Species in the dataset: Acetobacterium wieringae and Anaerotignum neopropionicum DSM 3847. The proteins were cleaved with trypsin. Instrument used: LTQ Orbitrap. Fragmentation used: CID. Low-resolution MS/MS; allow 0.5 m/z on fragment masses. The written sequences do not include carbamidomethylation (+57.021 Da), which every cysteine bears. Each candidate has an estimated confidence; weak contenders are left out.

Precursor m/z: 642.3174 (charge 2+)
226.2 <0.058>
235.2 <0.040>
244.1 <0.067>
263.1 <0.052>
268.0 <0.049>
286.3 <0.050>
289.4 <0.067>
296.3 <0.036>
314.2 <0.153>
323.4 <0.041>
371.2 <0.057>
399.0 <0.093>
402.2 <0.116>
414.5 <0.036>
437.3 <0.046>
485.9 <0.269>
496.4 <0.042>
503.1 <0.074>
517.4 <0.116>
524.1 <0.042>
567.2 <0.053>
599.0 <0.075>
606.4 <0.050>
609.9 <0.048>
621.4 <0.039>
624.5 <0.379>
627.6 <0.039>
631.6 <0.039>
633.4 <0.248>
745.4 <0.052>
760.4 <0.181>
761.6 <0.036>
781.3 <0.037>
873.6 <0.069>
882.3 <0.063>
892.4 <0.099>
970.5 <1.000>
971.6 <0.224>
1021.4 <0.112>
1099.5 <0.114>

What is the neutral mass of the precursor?
The neutral mass is 1282.620 Da, from (m/z − 1.00728) × 2.

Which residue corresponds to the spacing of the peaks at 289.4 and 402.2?
The residue mass of leucine or isoleucine (L/I) is 113.1, which matches the gap of 112.8.

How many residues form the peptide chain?
Length: 11 residues.

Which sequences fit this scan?
1) SPEPLDQDINR | confident

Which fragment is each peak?
a3 (286.3); y2 (289.4); b3-18 (296.3); b3 (314.2); y5^2 (323.4); y3 (402.2); y7^2 (437.3); y8^2 (485.9); a5 (496.4); y4 (517.4); y10^2 (599.0); b6-18 (621.4); precursor-18^2 (633.4); y6 (760.4); y6 13C (761.6); y7 (873.6); b8 (882.3); y8 (970.5); y8 13C (971.6); y9 (1099.5)

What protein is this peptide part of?
4Fe-4S binding protein (hydA, A0A1F2PKK7, Acetobacterium wieringae), residues 359 to 369.

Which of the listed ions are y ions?
y2, y3, y4, y5, y6, y7, y8, y9 and y10.

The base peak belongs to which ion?
The signal at m/z 970.5 corresponds to y8, namely the last 8 residues (PLDQDINR), charge 1+.

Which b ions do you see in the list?
b3 and b8.